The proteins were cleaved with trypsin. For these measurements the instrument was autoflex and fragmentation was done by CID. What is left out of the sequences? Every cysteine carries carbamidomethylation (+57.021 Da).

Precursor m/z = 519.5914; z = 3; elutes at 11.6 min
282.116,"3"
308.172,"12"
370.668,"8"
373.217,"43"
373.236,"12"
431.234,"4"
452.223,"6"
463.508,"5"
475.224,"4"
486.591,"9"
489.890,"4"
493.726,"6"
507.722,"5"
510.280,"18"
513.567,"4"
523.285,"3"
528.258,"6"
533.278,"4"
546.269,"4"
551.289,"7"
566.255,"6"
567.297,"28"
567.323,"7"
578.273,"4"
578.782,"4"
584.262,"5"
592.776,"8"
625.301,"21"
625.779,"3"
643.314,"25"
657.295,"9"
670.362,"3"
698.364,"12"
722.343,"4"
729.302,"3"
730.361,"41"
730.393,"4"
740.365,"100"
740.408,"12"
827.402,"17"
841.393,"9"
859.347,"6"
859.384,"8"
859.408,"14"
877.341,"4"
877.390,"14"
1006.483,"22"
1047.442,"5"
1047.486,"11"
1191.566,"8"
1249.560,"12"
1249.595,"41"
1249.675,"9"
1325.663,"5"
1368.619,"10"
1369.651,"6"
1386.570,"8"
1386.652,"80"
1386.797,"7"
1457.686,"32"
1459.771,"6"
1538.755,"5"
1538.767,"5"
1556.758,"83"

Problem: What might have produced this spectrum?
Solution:
1. VAHGSVFEYGHPTR	99%

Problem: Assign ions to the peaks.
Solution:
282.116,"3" ?
308.172,"12" b3
370.668,"8" ?
373.217,"43" y3
373.236,"12" ?
431.234,"4" ?
452.223,"6" b5
463.508,"5" ?
475.224,"4" ?
486.591,"9" ?
489.890,"4" ?
493.726,"6" ?
507.722,"5" ?
510.280,"18" y4
513.567,"4" ?
523.285,"3" ?
528.258,"6" ?
533.278,"4" b6-H2O
546.269,"4" ?
551.289,"7" b6
566.255,"6" ?
567.297,"28" y5
567.323,"7" ?
578.273,"4" ?
578.782,"4" ?
584.262,"5" ?
592.776,"8" b11++
625.301,"21" y11++
625.779,"3" ?
643.314,"25" ?
657.295,"9" ?
670.362,"3" a7
698.364,"12" b7
722.343,"4" ?
729.302,"3" ?
730.361,"41" y6
730.393,"4" ?
740.365,"100" ?
740.408,"12" ?
827.402,"17" b8
841.393,"9" y7-H2O
859.347,"6" ?
859.384,"8" ?
859.408,"14" y7
877.341,"4" ?
877.390,"14" ?
1006.483,"22" y8
1047.442,"5" ?
1047.486,"11" b10
1191.566,"8" ?
1249.560,"12" ?
1249.595,"41" y11
1249.675,"9" ?
1325.663,"5" ?
1368.619,"10" ?
1369.651,"6" ?
1386.570,"8" ?
1386.652,"80" y12
1386.797,"7" ?
1457.686,"32" y13
1459.771,"6" ?
1538.755,"5" ?
1538.767,"5" ?
1556.758,"83" precursor